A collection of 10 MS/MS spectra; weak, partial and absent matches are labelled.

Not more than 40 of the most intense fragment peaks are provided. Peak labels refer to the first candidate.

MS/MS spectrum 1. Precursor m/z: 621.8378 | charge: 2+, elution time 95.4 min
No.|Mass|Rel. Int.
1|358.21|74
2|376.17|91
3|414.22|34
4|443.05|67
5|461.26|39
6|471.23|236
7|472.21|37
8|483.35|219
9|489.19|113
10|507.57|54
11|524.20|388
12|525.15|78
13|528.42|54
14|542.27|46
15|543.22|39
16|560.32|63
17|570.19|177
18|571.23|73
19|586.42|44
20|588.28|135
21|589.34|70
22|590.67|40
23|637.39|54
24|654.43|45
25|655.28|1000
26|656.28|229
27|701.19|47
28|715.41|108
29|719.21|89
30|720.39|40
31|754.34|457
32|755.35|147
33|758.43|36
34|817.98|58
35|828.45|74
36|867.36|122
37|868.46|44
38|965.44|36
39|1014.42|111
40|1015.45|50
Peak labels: y6 at 524.20, y7 +M at 655.28, y8 +V at 754.34, y9 +L at 867.36, y10 +F at 1014.42, b3 +EVF at 376.17, b4 +L at 489.19, b5 +V at 588.28, b6 +M at 719.21, b3-18 at 358.21, b4-18 at 471.23, b5-18 at 570.19, a4 at 461.26, a5 at 560.32, y6 isotope at 525.15, y7 isotope at 656.28, b6 isotope at 720.39, y8 isotope at 755.35, y9 isotope at 868.46, y10 isotope at 1015.45
Best match: EVFLVMPTGGGK[Label:13C(6)15N(2)]
Confidence: 90%
Formula: C50[13C]6H91N11[15N]2O16S; Theoretical neutral mass: 1241.6569 Da

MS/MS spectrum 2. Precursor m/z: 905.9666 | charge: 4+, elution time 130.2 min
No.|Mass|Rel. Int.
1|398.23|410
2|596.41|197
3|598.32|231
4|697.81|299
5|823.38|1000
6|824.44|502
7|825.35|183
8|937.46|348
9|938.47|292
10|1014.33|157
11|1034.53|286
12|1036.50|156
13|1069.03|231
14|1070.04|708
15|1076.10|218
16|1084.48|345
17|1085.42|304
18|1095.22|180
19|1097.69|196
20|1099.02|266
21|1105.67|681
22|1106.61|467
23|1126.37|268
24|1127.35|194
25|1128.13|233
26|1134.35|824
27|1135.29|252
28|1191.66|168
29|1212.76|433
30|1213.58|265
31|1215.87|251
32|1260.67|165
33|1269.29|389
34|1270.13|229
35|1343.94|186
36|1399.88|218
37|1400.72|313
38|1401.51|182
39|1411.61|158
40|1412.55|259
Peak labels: y4 at 398.23, y6 +TV at 598.32, y8 +PQ at 823.38, y9 +N at 937.46, y10 +F at 1084.48, y20(2+) at 1105.67, y21(2+) +G at 1134.35, y22(2+) +Y at 1215.87, b11 at 1191.66, b11(2+) at 596.41, b13 +YG at 1411.61, b20(2+) at 1099.02, b22(2+) +ID at 1212.76, b23(2+) +I at 1269.29, b25(2+) +FN at 1399.88, y8 isotope at 824.44
Best match: LNSK[Label:13C(6)15N(2)]PQDLTDAYGPPSNFLEIDIFNPQTVGVGR[Label:13C(6)15N(4)]
Confidence: 90%
Formula: C149[13C]12H248N36[15N]6O52; Theoretical neutral mass: 3619.8277 Da

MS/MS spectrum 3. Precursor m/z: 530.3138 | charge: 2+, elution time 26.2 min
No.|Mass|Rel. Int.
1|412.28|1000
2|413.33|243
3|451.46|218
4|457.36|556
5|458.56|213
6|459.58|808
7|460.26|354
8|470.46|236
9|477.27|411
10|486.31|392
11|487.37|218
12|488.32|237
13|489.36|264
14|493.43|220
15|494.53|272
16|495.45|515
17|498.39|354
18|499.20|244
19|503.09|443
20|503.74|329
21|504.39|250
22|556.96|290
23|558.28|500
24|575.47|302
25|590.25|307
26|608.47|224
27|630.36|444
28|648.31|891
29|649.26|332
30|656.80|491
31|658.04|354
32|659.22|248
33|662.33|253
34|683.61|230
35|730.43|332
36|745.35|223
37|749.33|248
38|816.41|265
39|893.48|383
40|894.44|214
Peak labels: none made
Best match: not identified

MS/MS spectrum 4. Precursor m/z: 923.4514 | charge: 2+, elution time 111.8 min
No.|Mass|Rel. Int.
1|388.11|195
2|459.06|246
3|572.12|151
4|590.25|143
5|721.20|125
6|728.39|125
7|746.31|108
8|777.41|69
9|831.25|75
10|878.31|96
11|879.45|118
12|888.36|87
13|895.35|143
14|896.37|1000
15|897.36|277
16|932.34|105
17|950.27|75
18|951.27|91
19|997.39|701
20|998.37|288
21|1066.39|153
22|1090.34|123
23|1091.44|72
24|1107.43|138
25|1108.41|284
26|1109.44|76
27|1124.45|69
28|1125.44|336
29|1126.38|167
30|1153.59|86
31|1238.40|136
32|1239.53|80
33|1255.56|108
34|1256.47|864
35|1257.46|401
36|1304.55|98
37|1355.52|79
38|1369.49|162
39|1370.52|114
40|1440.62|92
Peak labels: y6 at 728.39, y8 +PA at 896.37, y9 +T at 997.39, y10 +Q at 1125.44, y11 +M at 1256.47, y12 +I at 1369.49, y13 +A at 1440.62, b5 at 590.25, b6 +M at 721.20, b8 +QT at 950.27, b12 at 1304.55, y8-18 at 878.31, y10-18 at 1107.43, y10-17 at 1108.41, y11-18 at 1238.40, b3-18 at 388.11, b4-18 at 459.06, b5-18 at 572.12, b7-18 at 831.25, b8-18 at 932.34, y8 isotope at 897.36, y9 isotope at 998.37, y10-17 isotope at 1109.44, y10 isotope at 1126.38, y11 isotope at 1257.46, y12 isotope at 1370.52
Best match: EEFAIMQTPAGELYDK[Label:2H(4)]
Confidence: 99%
Formula: C82H120[2H]4N18O28S; Theoretical neutral mass: 1844.8804 Da

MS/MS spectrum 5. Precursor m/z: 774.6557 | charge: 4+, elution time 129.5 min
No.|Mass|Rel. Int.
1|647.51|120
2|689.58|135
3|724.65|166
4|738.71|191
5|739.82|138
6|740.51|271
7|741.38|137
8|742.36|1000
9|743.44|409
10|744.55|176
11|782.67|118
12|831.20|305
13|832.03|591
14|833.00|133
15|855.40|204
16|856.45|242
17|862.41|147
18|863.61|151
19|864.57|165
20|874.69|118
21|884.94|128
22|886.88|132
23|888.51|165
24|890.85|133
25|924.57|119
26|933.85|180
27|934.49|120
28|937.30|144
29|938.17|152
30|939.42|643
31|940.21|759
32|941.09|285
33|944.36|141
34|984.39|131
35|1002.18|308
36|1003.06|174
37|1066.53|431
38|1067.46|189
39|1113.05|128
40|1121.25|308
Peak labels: y6 at 742.36, y7 +L at 855.40, y13(2+) at 831.20, y16(2+) +EVL at 1002.18, y17(2+) +E at 1066.53, b18(2+) at 1121.25, y6 isotope at 743.44
Best match: FK[Label:2H(4)]PDC[Carbamidomethyl]VNVEEVLPHWLSWLPLHEDK[Label:2H(4)]
Confidence: 90%
Formula: C144H203[2H]8N35O39S; Theoretical neutral mass: 3094.5826 Da

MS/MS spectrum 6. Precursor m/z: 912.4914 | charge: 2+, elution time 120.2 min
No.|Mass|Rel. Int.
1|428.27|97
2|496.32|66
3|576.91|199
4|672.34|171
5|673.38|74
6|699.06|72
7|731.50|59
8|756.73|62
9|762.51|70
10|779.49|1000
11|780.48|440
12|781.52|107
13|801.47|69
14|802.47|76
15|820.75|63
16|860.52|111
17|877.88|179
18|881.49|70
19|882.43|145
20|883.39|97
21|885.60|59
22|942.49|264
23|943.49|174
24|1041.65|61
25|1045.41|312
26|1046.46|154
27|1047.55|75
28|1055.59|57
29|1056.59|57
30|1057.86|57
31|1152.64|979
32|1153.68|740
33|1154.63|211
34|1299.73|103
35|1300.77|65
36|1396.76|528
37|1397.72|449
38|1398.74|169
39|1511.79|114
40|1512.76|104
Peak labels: y4 at 496.32, y7 +PGE at 779.49, y8 +Y at 942.49, y9 +L at 1055.59, y10 +P at 1152.64, y10(2+) at 576.91, y11 +F at 1299.73, y12 +P at 1396.76, y12(2+) at 699.06, y13 +D at 1511.79, b4 at 428.27, b6 +PF at 672.34, b8 +PL at 882.43, b9 +Y at 1045.41, y7-17 at 762.51, b6 isotope at 673.38, y7 isotope at 780.48, b8 isotope at 883.39, y8 isotope at 943.49, b9 isotope at 1046.46, y10 isotope at 1153.68, y11 isotope at 1300.77, y12 isotope at 1397.72, y13 isotope at 1512.76
Best match: LAQDPFPLYPGEVLEK[Label:13C(6)15N(2)]
Confidence: 99%
Formula: C80[13C]6H130N16[15N]2O25; Theoretical neutral mass: 1822.9597 Da

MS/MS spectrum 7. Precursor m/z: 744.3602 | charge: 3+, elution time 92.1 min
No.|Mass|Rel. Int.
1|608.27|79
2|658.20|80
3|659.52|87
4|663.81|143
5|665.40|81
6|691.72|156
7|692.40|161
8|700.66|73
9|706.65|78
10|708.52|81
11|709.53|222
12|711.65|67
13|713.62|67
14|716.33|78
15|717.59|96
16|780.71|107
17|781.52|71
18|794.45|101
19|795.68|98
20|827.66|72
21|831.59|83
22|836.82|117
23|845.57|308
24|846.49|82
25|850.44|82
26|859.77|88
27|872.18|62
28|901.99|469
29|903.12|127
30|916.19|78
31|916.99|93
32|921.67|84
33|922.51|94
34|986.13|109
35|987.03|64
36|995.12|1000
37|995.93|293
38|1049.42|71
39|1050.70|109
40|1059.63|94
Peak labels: y5 at 608.27, y7 +IE at 850.44, y14(2+) at 845.57, y15(2+) +L at 901.99, y16(2+) +W at 995.12, y16(3+) at 663.81, y17(2+) +E at 1059.63, b11(2+) at 691.72
Best match: IEWLESH[Carbamidomethyl]QDADIEDFKAK
Confidence: 10%
Next best: IEWLESHQDAD[Carbamidomethyl]IEDFKAK - 10%; IEWLESHQD[Carbamidomethyl]ADIEDFKAK - 10%; IEWLE[Carbamidomethyl]SHQDADIEDFKAK - 5%
Positional isomers that this scan does not fully resolve.

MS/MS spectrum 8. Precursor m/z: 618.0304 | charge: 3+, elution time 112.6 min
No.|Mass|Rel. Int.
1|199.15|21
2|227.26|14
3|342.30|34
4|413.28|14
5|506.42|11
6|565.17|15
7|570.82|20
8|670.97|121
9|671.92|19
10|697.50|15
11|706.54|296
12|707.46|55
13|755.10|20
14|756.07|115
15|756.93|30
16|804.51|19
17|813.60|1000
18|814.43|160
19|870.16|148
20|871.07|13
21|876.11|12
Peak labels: y11(2+) at 670.97, y12(2+) +A at 706.54, y13(2+) +V at 756.07, y14(2+) +D at 813.60, y15(2+) +L at 870.16, b3 +ILD at 342.30, a2 at 199.15
Best match: ILDVASLEVLNEVNR[Label:13C(6)]R[Label:13C(6)]
Confidence: 90%
Formula: C67[13C]12H138N24O26; Theoretical neutral mass: 1851.0617 Da

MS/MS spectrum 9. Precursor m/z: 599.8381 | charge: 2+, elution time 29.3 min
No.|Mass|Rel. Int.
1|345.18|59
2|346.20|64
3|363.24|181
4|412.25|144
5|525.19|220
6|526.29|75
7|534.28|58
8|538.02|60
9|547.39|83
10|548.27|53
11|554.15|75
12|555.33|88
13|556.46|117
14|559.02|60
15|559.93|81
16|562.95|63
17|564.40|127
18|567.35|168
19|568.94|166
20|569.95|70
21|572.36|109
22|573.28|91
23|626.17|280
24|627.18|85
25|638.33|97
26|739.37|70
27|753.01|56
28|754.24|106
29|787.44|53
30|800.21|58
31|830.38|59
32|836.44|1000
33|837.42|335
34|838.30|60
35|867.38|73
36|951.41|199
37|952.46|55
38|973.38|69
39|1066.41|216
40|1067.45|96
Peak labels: y4 at 412.25, y5 +L at 525.19, y6 +L at 638.33, y7 +T at 739.37, y8 +P at 836.44, y9 +D at 951.41, y10 +D at 1066.41, b3 +K[Label:2H(4)]DD at 363.24, b7 at 787.44, b3-18 at 345.18, b3-17 at 346.20, y5 isotope at 526.29, y8 isotope at 837.42, y9 isotope at 952.46, y10 isotope at 1067.45
Best match: K[Label:2H(4)]DDPTLLSSGR[Label:13C(6)]
Confidence: 99%
Formula: C43[13C]6H81[2H]4N15O19; Theoretical neutral mass: 1197.6599 Da

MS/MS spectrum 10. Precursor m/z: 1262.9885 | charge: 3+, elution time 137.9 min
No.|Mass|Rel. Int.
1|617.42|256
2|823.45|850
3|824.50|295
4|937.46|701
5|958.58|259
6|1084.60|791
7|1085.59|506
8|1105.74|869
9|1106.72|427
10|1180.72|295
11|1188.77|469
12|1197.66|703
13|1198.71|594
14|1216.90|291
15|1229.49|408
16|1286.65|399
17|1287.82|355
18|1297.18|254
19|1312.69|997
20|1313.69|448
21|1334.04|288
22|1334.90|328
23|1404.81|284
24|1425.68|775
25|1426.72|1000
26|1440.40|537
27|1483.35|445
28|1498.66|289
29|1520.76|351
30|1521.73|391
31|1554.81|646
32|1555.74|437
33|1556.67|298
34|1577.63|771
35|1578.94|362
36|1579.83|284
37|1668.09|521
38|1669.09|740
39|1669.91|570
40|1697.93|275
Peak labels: y8 at 823.45, y9 +N at 937.46, y10 +F at 1084.60, y11 +I at 1197.66, y12 +D at 1312.69, y14 +EI at 1554.81, y20(2+) at 1105.74, b5 at 617.42, b11 at 1286.65, b13 +AY at 1520.76, y11-17 at 1180.72, y13 or b25(2+) at 1425.68, y10 isotope at 1085.59, y11 isotope at 1198.71, b11 isotope at 1287.82, y12 isotope at 1313.69, b13 isotope at 1521.73, y14 isotope at 1555.74
Best match: R[Label:13C(6)15N(4)]LNSK[Label:13C(6)15N(2)]PQDLTDAYGPPSNFLEIDIFNPQTVGVGR[Label:13C(6)15N(4)]
Confidence: 90%
Formula: C149[13C]18H260N36[15N]10O53; Theoretical neutral mass: 3785.9371 Da

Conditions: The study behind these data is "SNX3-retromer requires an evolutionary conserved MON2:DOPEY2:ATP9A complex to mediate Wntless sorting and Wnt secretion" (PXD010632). Taxonomy: Homo sapiens. The study identifies interaction partners of the retromer-associated sorting nexin SNX3 in human cells to understand how SNX3-retromer sorts the Wnt chaperone Wntless. GFP, GFP-SNX3 and GFP-SNX12 expressing RPE-1 cells were SILAC-labelled, immunoisolated with GFP traps, pooled and analysed together in one multiplexed LC-MS/MS dataset. Sample details: strain: RPE-1; material: cell lysate; extract: GFP nanotrap immunoprecipitation; silac channels: GFP (light), GFP-SNX3 (medium), GFP-SNX12 (heavy). Cleaved with trypsin. Instrument: LTQ Orbitrap Velos; fragmentation: CID. The fragment scans are low resolution (about ±0.5 m/z).